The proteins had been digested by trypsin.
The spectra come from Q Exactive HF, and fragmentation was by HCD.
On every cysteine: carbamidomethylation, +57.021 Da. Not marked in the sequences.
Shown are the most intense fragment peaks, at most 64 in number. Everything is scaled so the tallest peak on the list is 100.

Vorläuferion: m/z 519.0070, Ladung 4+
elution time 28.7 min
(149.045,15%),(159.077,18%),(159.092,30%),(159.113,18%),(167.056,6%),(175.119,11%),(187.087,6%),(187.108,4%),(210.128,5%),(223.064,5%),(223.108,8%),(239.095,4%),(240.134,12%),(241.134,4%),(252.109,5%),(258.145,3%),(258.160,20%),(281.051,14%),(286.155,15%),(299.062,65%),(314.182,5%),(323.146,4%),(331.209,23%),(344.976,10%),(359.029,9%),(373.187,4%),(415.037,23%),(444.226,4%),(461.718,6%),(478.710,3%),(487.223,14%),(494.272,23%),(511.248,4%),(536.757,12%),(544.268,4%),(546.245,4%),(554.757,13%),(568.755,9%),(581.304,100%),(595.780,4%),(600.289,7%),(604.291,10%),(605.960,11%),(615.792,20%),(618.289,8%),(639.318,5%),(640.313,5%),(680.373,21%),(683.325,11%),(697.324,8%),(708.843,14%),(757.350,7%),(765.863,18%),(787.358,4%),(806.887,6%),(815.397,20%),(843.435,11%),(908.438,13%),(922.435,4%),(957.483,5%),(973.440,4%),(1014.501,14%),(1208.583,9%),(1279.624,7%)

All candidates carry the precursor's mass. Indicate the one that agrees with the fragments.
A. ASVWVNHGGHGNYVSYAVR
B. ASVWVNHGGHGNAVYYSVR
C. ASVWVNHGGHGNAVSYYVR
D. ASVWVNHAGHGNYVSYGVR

D. Match counts for b and y ions: 11 for A, 11 for B, 11 for C and 21 for D.

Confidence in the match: 99%
Fragment annotation: 581.304 -> y5, 159.092 -> immonium W, 331.209 -> y3, 494.272 -> y4, 680.373 -> y6, 258.160 -> internal-VW-CO, 615.792 -> b12++, 815.397 -> y15++, 159.077 -> b2, 765.863 -> y14++, 159.113 -> internal-SV-CO, 286.155 -> internal-VW, 1014.501 -> y9, 708.843 -> y13++, 908.438 -> y16++, 240.134 -> b3-H2O, 605.960 -> y16+++, 843.435 -> y7, 175.119 -> y1, 1208.583 -> y11, 697.324 -> b13++, 1279.624 -> y12, 757.350 -> y14-NH3++, 806.887 -> y15-NH3++, 252.109 -> internal-NH, 640.313 -> y12++, 957.483 -> y8, 314.182 -> y3-NH3, 444.226 -> b4, 373.187 -> internal-SVW, 323.146 -> internal-NHA, 187.108 -> internal-SV, 258.145 -> b3